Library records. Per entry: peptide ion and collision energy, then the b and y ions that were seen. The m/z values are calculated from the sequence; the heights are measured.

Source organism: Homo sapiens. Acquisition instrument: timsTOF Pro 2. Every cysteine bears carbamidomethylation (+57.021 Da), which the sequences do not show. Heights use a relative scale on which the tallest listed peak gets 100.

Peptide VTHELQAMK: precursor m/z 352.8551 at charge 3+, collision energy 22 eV
m/z 278.153 intensiteit 69 "y(2)"
m/z 349.190 intensiteit 26 "y(3)"
m/z 354.687 intensiteit 69 "b(6)++"
m/z 428.721 intensiteit 61 "y(7)++"
m/z 467.225 intensiteit 63 "b(4)"
m/z 477.249 intensiteit 26 "y(4)"
m/z 479.245 intensiteit 100 "y(8)++"
m/z 580.309 intensiteit 43 "b(5)"
m/z 590.333 intensiteit 55 "y(5)"
m/z 719.376 intensiteit 48 "y(6)"
m/z 779.405 intensiteit 23 "b(7)"
m/z 856.435 intensiteit 63 "y(7)"

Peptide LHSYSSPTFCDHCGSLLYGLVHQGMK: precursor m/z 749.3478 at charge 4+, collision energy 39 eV
m/z 251.150 intensiteit 24 "b(2)"
m/z 278.153 intensiteit 36 "y(2)"
m/z 335.175 intensiteit 43 "y(3)"
m/z 338.182 intensiteit 28 "b(3)"
m/z 350.184 intensiteit 38 "y(6)++"
m/z 435.237 intensiteit 40 "y(8)++"
m/z 437.209 intensiteit 38 "b(8)++"
m/z 463.233 intensiteit 49 "y(4)"
m/z 501.246 intensiteit 18 "b(4)"
m/z 516.768 intensiteit 36 "y(9)++"
m/z 573.310 intensiteit 25 "y(10)++"
m/z 588.278 intensiteit 37 "b(5)"
m/z 600.292 intensiteit 84 "y(5)"
m/z 648.272 intensiteit 35 "b(11)++"
m/z 673.368 intensiteit 28 "y(12)++"
m/z 675.310 intensiteit 61 "b(6)"
m/z 699.361 intensiteit 85 "y(6)"
m/z 716.801 intensiteit 29 "b(12)++"
m/z 812.445 intensiteit 38 "y(7)"
m/z 825.327 intensiteit 33 "b(14)++"
m/z 850.424 intensiteit 38 "y(15)++"
m/z 868.843 intensiteit 22 "b(15)++"
m/z 869.466 intensiteit 100 "y(8)"
m/z 873.410 intensiteit 16 "b(8)"
m/z 907.937 intensiteit 55 "y(16)++"
m/z 925.385 intensiteit 45 "b(16)++"
m/z 981.927 intensiteit 27 "b(17)++"
m/z 987.953 intensiteit 42 "y(17)++"
m/z 1020.479 intensiteit 62 "b(9)"
m/z 1032.530 intensiteit 65 "y(9)"
m/z 1061.487 intensiteit 37 "y(18)++"
m/z 1091.970 intensiteit 38 "b(19)++"
m/z 1112.011 intensiteit 30 "y(19)++"
m/z 1145.614 intensiteit 28 "y(10)"
m/z 1148.512 intensiteit 36 "b(20)++"
m/z 1160.537 intensiteit 32 "y(20)++"
m/z 1204.053 intensiteit 29 "y(21)++"
m/z 1247.569 intensiteit 29 "y(22)++"
m/z 1295.536 intensiteit 4 "b(11)"
m/z 1402.751 intensiteit 14 "y(13)"
m/z 1424.636 intensiteit 22 "b(25)++"

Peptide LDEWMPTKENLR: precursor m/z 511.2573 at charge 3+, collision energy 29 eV
m/z 429.246 intensiteit 82 "y(7)++"
m/z 494.766 intensiteit 98 "y(8)++"
m/z 544.240 intensiteit 43 "b(4)"
m/z 587.805 intensiteit 23 "y(9)++"
m/z 709.840 intensiteit 100 "y(11)++"
m/z 760.431 intensiteit 41 "y(6)"
m/z 857.484 intensiteit 29 "y(7)"
m/z 873.381 intensiteit 45 "b(7)"
m/z 988.524 intensiteit 60 "y(8)"

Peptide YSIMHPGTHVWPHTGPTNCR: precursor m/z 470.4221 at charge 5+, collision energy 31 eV
m/z 324.150 intensiteit 39 "y(5)++"
m/z 335.150 intensiteit 63 "y(2)"
m/z 352.661 intensiteit 47 "y(6)++"
m/z 449.193 intensiteit 18 "y(3)"
m/z 471.714 intensiteit 100 "y(8)++"
m/z 520.241 intensiteit 43 "y(9)++"
m/z 550.240 intensiteit 24 "y(4)"
m/z 632.286 intensiteit 25 "b(5)"
m/z 647.293 intensiteit 33 "y(5)"
m/z 662.814 intensiteit 34 "y(11)++"
m/z 704.314 intensiteit 52 "y(6)"
m/z 731.344 intensiteit 18 "y(12)++"
m/z 772.367 intensiteit 20 "b(13)++"
m/z 781.868 intensiteit 3 "y(13)++"
m/z 805.362 intensiteit 90 "y(7)"
m/z 887.408 intensiteit 27 "b(8)"
m/z 942.421 intensiteit 20 "y(8)"
m/z 1039.474 intensiteit 25 "y(9)"
m/z 1225.553 intensiteit 10 "y(10)"
m/z 1324.621 intensiteit 24 "y(11)"

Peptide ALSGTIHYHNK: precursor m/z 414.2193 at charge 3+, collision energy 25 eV
m/z 147.113 intensiteit 4 "y(1)"
m/z 261.156 intensiteit 20 "y(2)"
m/z 272.160 intensiteit 29 "b(3)"
m/z 398.215 intensiteit 57 "y(3)"
m/z 456.738 intensiteit 10 "y(7)++"
m/z 485.249 intensiteit 44 "y(8)++"
m/z 528.765 intensiteit 100 "y(9)++"
m/z 561.278 intensiteit 43 "y(4)"
m/z 585.307 intensiteit 54 "y(10)++"
m/z 680.373 intensiteit 30 "b(7)"
m/z 698.337 intensiteit 45 "y(5)"
m/z 811.421 intensiteit 20 "y(6)"
m/z 912.469 intensiteit 34 "y(7)"
m/z 969.490 intensiteit 38 "y(8)"
m/z 1056.522 intensiteit 31 "y(9)"

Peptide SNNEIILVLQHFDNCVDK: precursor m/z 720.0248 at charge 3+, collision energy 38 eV
m/z 361.208 intensiteit 70 "y(3)"
m/z 635.282 intensiteit 56 "y(5)"
m/z 638.293 intensiteit 54 "y(10)++"
m/z 800.911 intensiteit 83 "y(13)++"
m/z 857.453 intensiteit 100 "y(14)++"
m/z 899.433 intensiteit 22 "b(15)++"
m/z 978.996 intensiteit 69 "y(16)++"
m/z 1034.436 intensiteit 44 "y(8)"
m/z 1162.495 intensiteit 7 "y(9)"
m/z 1374.647 intensiteit 6 "y(11)"

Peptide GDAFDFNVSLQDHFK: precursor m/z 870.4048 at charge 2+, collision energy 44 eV
m/z 391.161 intensiteit 100 "b(4)"
m/z 506.188 intensiteit 91 "b(5)"
m/z 546.267 intensiteit 78 "y(4)"
m/z 653.257 intensiteit 41 "b(6)"
m/z 674.326 intensiteit 46 "y(5)"
m/z 767.299 intensiteit 25 "b(7)"
m/z 787.410 intensiteit 58 "y(6)"
m/z 866.368 intensiteit 49 "b(8)"
m/z 874.442 intensiteit 41 "y(7)"
m/z 973.510 intensiteit 39 "y(8)"
m/z 1066.484 intensiteit 30 "b(10)"
m/z 1087.553 intensiteit 32 "y(9)"
m/z 1234.621 intensiteit 31 "y(10)"
m/z 1349.648 intensiteit 27 "y(11)"

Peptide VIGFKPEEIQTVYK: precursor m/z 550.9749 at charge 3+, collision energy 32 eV
m/z 310.176 intensiteit 76 "y(2)"
m/z 409.245 intensiteit 76 "y(3)"
m/z 553.790 intensiteit 88 "y(9)++"
m/z 617.838 intensiteit 97 "y(10)++"
m/z 638.351 intensiteit 64 "y(5)"
m/z 691.372 intensiteit 88 "y(11)++"
m/z 719.882 intensiteit 79 "y(12)++"
m/z 751.435 intensiteit 65 "y(6)"
m/z 771.440 intensiteit 69 "b(7)"
m/z 776.424 intensiteit 100 "y(13)++"
m/z 880.477 intensiteit 45 "y(7)"
m/z 900.483 intensiteit 57 "b(8)"
m/z 1009.520 intensiteit 31 "y(8)"
m/z 1106.573 intensiteit 35 "y(9)"